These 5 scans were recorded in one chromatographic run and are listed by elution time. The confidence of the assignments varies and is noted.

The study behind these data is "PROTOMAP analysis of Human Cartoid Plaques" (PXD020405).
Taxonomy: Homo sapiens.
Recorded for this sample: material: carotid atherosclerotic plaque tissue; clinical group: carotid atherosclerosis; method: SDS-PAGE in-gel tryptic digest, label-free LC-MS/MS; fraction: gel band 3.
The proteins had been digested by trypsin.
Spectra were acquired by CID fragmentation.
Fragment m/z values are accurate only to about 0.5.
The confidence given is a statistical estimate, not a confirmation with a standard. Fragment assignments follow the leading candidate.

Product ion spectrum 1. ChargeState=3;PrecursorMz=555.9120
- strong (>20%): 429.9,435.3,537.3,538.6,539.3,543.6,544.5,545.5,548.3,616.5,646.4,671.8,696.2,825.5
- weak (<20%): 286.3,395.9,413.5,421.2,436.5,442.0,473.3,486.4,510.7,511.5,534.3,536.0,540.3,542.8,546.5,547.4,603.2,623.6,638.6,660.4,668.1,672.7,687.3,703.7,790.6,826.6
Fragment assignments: y3 +C(+71.04)NK 435.3, y4 +I 548.3, y6 +NQ 790.6, y6++ 395.9, y8++ +TE 510.7, y12++ 696.2, b11++ 616.5, b12++ +C(+71.04) 703.7, b8-H2O++ 429.9, b6 or y11++ 646.4
Interpretation: DC(+57.02)VGDVTENQIC(+71.04)NK (weak)

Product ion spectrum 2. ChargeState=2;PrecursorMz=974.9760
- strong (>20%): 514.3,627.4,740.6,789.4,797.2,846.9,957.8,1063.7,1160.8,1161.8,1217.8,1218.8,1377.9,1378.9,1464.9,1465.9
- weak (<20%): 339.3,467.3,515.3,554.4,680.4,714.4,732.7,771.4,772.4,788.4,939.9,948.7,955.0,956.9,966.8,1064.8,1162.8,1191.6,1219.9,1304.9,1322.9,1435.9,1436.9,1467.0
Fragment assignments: y5 514.3, y6 +L 627.4, y7 +L 740.6, y10 +PPE 1063.7, y11 +P 1160.8, y12 +G 1217.8, y13 +C(+57.02) 1377.9, y14 +S 1464.9, y15++ +Q 797.2, y16++ +V 846.9, b7 789.4, b12 1322.9, b13 +L 1435.9, y9-H2O 948.7, y13-H2O++ 680.4, b3-H2O 339.3, b4-H2O 467.3, b5-H2O 554.4, b6-H2O 714.4, b7-H2O 771.4, b11-H2O 1191.6, b12-H2O 1304.9, y5 M+1 515.3, y10 M+1 1064.8, y11 M+1 1161.8, y12 M+1 1218.8, y13 M+1 1378.9, b13 M+1 1436.9, y14 M+1 1465.9
Interpretation: EQVQSC(+57.02)GPPPELLNGN(-17.03)VK (very weak) or EQVQSC(+57.02)GPPPELLN(-17.03)GNVK (very weak)
The site of the modification is ambiguous.

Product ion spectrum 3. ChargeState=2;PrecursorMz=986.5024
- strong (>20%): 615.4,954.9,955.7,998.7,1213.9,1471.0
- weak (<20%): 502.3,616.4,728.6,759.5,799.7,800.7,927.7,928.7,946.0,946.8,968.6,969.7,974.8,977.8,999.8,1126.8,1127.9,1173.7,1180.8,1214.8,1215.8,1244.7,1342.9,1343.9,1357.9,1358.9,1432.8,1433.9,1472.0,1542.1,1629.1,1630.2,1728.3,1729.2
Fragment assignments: y5 615.4, y6 +I 728.6, y7 +A 799.7, y8 +Q 927.7, y9 +A 998.7, y10 +Q 1126.8, y11 +S 1213.9, y12 +E 1342.9, y14 +AQ 1542.1, y15 +S 1629.1, y16 +V 1728.3, b7 759.5, b9 +SQ 974.8, b11 +AQ 1173.7, b12 +A 1244.7, b13 +I 1357.9, b5 or y4 502.3, y13 or b14 1471.0, prec-H2O++ 977.8, y5 M+1 616.4, y7 M+1 800.7, y8 M+1 928.7, y9 M+1 999.8, y10 M+1 1127.9, y11 M+1 1214.8, y12 M+1 1343.9, b13 M+1 1358.9, y15 M+1 1630.2, y16 M+1 1729.2
Interpretation: PM(+15.99)VSAQESQAQAILQQAR (moderate) or P(+15.99)MVSAQESQAQAILQQAR (very weak)
The site of the modification is ambiguous.

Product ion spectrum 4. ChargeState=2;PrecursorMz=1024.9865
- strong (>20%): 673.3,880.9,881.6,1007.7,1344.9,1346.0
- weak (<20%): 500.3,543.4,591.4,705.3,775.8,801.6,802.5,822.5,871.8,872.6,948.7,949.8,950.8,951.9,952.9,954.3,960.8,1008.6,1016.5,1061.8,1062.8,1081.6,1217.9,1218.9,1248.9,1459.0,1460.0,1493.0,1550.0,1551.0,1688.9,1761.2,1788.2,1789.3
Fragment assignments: y7 822.5, y8 +Q 950.8, y12 1344.9, y12++ 673.3, y13 +N 1459.0, b5 591.4, b6 +N 705.3, b15 1688.9, b8-H2O 881.6, b10-H2O 1081.6, prec-H2O++ 1016.5, y8 M+1 951.9, y12 M+1 1346.0, y13 M+1 1460.0
Interpretation: (+27.99)-DTSC(+57.02)VNPPTVQNAYIVSR (very weak)

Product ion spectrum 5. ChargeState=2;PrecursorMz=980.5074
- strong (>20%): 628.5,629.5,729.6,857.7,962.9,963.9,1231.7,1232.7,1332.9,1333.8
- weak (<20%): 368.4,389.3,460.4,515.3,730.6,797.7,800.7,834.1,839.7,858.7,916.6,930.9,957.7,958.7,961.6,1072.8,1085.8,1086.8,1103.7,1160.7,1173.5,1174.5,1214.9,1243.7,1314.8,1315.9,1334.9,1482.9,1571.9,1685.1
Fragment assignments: y3 +IEK 389.3, y4 +A 460.4, y6 +PA 628.5, y7 +T 729.6, y8 +A 800.7, y9 +G 857.7, y11 +SQ 1072.8, y13 +GN 1243.7, b3 +(+27.99)-LLL 368.4, b4 +F 515.3, b10 1103.7, b11 +G 1160.7, b12 +A 1231.7, b13 +T 1332.9, b16 +PAA 1571.9, b17 +I 1685.1, y9-H2O 839.7, b9-H2O 957.7, b10-H2O 1085.8, b10-NH3 1086.8, b12-NH3 1214.9, b13-H2O 1314.8, b13-NH3 1315.9, b15-H2O 1482.9, y6 M+1 629.5, y7 M+1 730.6, y9 M+1 858.7, b12 M+1 1232.7, b13 M+1 1333.8
Interpretation: (+27.99)-LLLFSDGNSQGATPAAIEK (strong)